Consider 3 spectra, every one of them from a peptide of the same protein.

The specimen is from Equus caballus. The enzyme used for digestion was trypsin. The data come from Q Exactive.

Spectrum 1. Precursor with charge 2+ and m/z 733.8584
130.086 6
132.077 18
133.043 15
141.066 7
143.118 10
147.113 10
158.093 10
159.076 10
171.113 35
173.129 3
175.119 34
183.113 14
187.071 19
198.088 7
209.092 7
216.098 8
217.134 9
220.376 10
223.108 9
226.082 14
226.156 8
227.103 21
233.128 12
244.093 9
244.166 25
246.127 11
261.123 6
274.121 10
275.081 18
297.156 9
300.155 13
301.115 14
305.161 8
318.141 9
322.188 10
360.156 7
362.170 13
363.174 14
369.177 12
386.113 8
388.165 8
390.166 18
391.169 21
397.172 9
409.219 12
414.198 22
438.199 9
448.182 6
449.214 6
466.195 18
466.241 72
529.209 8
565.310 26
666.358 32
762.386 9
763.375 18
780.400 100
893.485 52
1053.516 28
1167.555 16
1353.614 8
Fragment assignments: 175.12 y1 +R, 322.19 y2 +F, 409.22 y3 +S, 466.24 y4 +G, 565.31 y5 +V, 666.36 y6 +T, 780.40 y7 +N, 893.49 y8 +I, 1053.52 y9 +C[Carbamidomethyl], 1167.56 y10 +N, 1353.61 y12 +GE, 171.11 b2 +LG, 300.16 b3 +E, 414.20 b4 +N, 158.09 y1-NH3, 305.16 y2-NH3, 449.21 y4-NH3, 762.39 y7-H2O, 763.38 y7-NH3, 397.17 b4-NH3, 143.12 a2, 159.08 GE-CO internal, 187.07 GE internal, 198.09 NT-H2O internal, 216.10 NT internal, 226.08 EN-H2O internal, 244.09 EN internal, 246.13 C[Carbamidomethyl]I-CO internal, 274.12 C[Carbamidomethyl]I internal, 275.08 NC[Carbamidomethyl] internal, 301.12 GEN internal, 388.17 NC[Carbamidomethyl]I internal, 133.04 Imm-C(cam)
Top candidate: LGENC[Carbamidomethyl]INTVGSFR
Confidence in the match: 99%

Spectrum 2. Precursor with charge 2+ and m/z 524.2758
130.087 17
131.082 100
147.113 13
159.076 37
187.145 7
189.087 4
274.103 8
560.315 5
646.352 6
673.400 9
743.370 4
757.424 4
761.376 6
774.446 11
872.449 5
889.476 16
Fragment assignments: 147.11 y1 +K, 560.32 y4 +RQE, 673.40 y5 +L, 774.45 y6 +T, 889.48 y7 +D, 159.08 b2 +SA, 274.10 b3 +D, 130.09 y1-NH3, 757.42 y6-NH3, 872.45 y7-NH3, 131.08 a2
Top candidate: SADTLRQEK
Confidence in the match: 99%

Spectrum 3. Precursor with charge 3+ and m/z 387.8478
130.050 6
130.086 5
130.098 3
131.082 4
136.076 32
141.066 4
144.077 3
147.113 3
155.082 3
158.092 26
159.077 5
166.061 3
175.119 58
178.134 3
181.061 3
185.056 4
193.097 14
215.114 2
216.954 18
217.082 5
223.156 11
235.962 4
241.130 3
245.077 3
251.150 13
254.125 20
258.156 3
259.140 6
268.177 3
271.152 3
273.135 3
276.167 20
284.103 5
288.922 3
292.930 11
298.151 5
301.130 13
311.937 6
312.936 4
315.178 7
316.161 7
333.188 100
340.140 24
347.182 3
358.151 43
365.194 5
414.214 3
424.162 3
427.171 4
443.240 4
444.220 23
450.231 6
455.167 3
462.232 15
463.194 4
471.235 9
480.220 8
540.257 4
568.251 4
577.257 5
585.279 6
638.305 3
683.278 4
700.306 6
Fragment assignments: 175.12 y1 +R, 276.17 y2 +T, 333.19 y3 +G, 462.23 y4 +E, 577.26 y5 +D, 358.15 b3 +GYH, 471.24 b4 +L, 585.28 b5 +N, 700.31 b6 +D, 158.09 y1-NH3, 258.16 y2-H2O, 259.14 y2-NH3, 315.18 y3-H2O, 316.16 y3-NH3, 444.22 y4-H2O, 340.14 b3-H2O, 568.25 b5-NH3, 683.28 b6-NH3, 193.10 a2, 443.24 a4, 131.08 GT-CO internal, 141.07 GT-H2O internal, 159.08 GT internal, 217.08 DE-CO internal, 223.16 HL-CO internal, 245.08 DE internal, 251.15 HL internal, 273.14 YH-CO internal, 301.13 YH internal, 365.19 HLN internal, 414.21 YHL internal, 480.22 HLND internal, 136.08 Imm-Y
Top candidate: GYHLNDEGTR
Confidence in the match: 99%

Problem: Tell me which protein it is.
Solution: Fibulin-1 (FBLN1, A0A3Q2GXX5).

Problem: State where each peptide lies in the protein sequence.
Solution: LGENCINTVGSFR (231-243), GYHLNDEGTR (346-355), SADTLRQEK (565-573).

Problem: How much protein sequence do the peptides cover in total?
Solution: 5%, that is 32 of 705 residues.